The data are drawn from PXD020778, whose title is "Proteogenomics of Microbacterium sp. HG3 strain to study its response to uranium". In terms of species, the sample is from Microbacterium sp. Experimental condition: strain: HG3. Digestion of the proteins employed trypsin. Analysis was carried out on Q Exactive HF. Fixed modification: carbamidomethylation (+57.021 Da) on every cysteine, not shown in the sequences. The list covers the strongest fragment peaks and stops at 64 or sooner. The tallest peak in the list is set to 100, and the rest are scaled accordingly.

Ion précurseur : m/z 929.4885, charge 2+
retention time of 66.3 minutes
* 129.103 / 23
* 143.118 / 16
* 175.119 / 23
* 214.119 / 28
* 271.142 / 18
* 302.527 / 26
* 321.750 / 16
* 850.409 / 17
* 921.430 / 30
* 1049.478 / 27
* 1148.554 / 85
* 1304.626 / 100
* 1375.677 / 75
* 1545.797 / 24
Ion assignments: 175.12: y1; 214.12: b3; 921.43: y9; 1049.48: y10; 1148.55: y11; 1304.63: y13; 1375.68: y14; 1545.80: y16
First choice: AAAVGIAGVVQASGDIESSR
Reliability: 0.90
Alternatives: nothing close
Calculated mass: 1856.9592 Da; Matched intensity: 77%; Observed mass: 1856.962 Da; Stretches of unproven order: G5-I6, G8-V9, A12-S19